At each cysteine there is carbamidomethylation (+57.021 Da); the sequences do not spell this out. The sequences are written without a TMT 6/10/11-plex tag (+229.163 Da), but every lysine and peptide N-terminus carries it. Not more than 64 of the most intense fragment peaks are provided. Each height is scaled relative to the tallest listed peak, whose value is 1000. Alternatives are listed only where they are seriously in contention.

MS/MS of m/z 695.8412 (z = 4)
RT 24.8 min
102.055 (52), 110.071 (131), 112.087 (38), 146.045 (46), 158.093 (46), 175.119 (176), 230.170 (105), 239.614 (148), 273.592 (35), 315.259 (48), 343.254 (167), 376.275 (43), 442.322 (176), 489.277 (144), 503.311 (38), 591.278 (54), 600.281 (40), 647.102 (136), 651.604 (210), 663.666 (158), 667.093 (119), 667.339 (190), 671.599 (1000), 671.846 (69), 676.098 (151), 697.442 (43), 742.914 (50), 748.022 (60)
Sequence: LVPTGPTHREPS(+79.97)PVRY(+79.97)DNLSR
Match confidence: moderate
Competing matches: LVPTGPT(+79.97)HREPSPVRY(+79.97)DNLSR [very low]
Species: Homo sapiens
Labelled peaks (best match):
102.055 (52) (immonium E), 110.071 (131) (immonium H), 112.087 (38) (immonium R-NH3), 146.045 (46) (n/a), 158.093 (46) (y(1)-NH3), 175.119 (176) (y(1)), 230.170 (105) (whole tag), 239.614 (148) (n/a), 273.592 (35) (n/a), 315.259 (48) (a(1)), 343.254 (167) (b(1)), 376.275 (43) (n/a), 442.322 (176) (b(2)), 489.277 (144) (y(4)), 503.311 (38) (n/a), 591.278 (54) (y(9)-H2O++), 600.281 (40) (y(9)++), 647.102 (136) (n/a), 651.604 (210) (n/a), 663.666 (158) (n/a), 667.093 (119) (n/a), 667.339 (190) (n/a), 671.599 (1000) (n/a), 671.846 (69) (n/a), 676.098 (151) (n/a), 697.442 (43) (b(5)), 742.914 (50) (n/a), 748.022 (60) (n/a)

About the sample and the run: organism=Homo sapiens. The study examines tyrosine kinase signaling networks downstream of HER2 inhibition in HER2-positive breast cancer cells, using a HER2-targeting DARPin, to look for a common adaptive response program. Phosphotyrosine peptides were enriched and quantified label-free by LC-MS. The sample: material: epithelial cells; health: HER2-positive breast cancer; extract: phosphotyrosine immunoprecipitation and IMAC phosphopeptide enrichment. Proteolysis: trypsin. Tandem mass spectra were obtained on Q Exactive by means of HCD fragmentation.